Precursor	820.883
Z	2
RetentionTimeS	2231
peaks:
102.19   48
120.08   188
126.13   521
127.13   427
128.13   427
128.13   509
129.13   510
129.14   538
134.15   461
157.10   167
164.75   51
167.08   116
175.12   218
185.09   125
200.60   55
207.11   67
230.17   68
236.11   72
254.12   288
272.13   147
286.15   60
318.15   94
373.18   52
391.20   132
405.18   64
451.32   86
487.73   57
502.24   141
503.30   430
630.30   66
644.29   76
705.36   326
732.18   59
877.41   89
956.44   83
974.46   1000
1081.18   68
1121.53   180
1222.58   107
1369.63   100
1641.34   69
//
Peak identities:
- 974.46: y9
- 503.30: y4
- 705.36: y6
- 254.12: b3-H2O
- 175.12: y1
- 120.08: F immonium
- 1121.53: y10
- 157.10: a2
- 272.13: b3
- 502.24: b5-H2O
- 185.09: b2
- 167.08: b2-H2O
- 1222.58: y11
- 877.41: y8
- 286.15: y2-NH3
ID: PSSFTFPGDSDSLQR (0.99)
Mods: none; Molecular formula: C71H105N19O26; Protein match: Triple functional domain protein (Trio, Q0KL02); Observed mass: 1639.751 Da

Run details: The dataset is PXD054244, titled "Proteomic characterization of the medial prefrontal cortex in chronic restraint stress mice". organism=Mus musculus. Sample conditions: material: medial prefrontal cortex. The digestion used trypsin. Instrument | Orbitrap Fusion Lumos.